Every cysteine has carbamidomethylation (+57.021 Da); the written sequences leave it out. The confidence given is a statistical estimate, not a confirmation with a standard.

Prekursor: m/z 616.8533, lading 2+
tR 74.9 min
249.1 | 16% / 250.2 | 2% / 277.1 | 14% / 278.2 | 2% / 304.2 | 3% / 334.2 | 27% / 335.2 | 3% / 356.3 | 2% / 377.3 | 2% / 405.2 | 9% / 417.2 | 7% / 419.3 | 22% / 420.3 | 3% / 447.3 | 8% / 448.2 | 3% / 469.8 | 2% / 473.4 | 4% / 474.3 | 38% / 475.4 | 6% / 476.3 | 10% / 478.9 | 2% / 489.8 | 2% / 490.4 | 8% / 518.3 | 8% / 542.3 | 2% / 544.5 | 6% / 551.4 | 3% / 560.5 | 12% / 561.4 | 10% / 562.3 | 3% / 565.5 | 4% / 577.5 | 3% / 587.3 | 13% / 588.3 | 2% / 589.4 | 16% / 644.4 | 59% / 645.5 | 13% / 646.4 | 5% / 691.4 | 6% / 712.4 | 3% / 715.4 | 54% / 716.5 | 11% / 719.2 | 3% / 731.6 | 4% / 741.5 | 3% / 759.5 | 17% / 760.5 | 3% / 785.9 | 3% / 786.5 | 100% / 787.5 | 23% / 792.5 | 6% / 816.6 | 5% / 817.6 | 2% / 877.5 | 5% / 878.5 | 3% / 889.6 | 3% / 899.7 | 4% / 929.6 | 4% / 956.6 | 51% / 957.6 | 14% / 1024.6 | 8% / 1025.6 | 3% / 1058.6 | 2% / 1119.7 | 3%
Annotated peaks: 786.5 -> y8; 644.4 -> y6; 715.4 -> y7; 956.6 -> y10; 474.3 -> y4; 334.2 -> b3; 787.5 -> y8 13C; 419.3 -> a4; 759.5 -> b8; 589.4 -> b6; 249.1 -> a2; 957.6 -> y10 13C; 277.1 -> b2; 587.3 -> y5; 645.5 -> y6 13C; 560.5 -> y11^2; 716.5 -> y7 13C; 518.3 -> b5; 447.3 -> b4; 490.4 -> a5; 417.2 -> y3; 475.4 -> y4 13C; 646.4 -> b7; 816.6 -> b9; 899.7 -> y9; 929.6 -> b10; 1119.7 -> y11; 448.2 -> b4 13C; 304.2 -> y2; 760.5 -> b8 13C; 741.5 -> b8-H2O; 817.6 -> b9 13C; 588.3 -> y5 13C; 1058.6 -> b11; 478.9 -> y10^2
Candidate: IYGIAAGIGIER
Conf.: confident
Other candidates: -
PTMs: none
Chemical formula: C56H93N15O16
Matched intensity: 83%
Cleavages seen: 11 of 11
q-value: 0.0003
Precursor neutral mass: 1231.692 Da
Order not fixed by the main ion series: none

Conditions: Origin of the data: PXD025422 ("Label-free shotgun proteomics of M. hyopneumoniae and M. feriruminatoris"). Species in the dataset: Mesomycoplasma hyopneumoniae 232 and Mycoplasma feriruminatoris. The enzyme used for digestion was trypsin. Fragmentation: CID; instrument: LTQ Orbitrap Velos. Fragments were measured at unit resolution, so match them within 0.5 m/z.